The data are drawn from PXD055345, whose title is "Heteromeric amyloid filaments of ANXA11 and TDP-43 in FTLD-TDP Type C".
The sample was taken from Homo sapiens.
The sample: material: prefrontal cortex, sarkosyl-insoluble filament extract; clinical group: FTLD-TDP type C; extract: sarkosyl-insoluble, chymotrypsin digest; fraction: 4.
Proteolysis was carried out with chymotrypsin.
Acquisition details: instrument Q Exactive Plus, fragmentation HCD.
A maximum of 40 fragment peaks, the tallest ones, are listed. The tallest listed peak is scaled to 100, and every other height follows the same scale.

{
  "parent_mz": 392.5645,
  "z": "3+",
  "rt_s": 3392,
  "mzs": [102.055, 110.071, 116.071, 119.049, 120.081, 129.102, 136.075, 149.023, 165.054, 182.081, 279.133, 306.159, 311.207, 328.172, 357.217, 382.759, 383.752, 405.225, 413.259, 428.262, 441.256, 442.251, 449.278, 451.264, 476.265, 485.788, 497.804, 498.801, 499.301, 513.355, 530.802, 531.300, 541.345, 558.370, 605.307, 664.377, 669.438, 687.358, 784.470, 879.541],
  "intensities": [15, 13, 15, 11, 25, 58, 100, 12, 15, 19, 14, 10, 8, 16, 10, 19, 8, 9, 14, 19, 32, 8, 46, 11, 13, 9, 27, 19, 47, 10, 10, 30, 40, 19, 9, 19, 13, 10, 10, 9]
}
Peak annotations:
imm Y	136.075
b8(2+)	449.278
b5	541.345
b9(2+)	497.804
b2-NH3(2+)	120.081
y1	182.081
b4	428.262
b7-H2O(2+)	382.759
y2	279.133
b6	669.438
b8-H2O	879.541
Call: RVTAIKIDPY, probability 99%
Formula: C54H90N14O15 | Mass error: +0.6 ppm | Backbone bonds with an ion: 5 of 9 | Taxon: Homo sapiens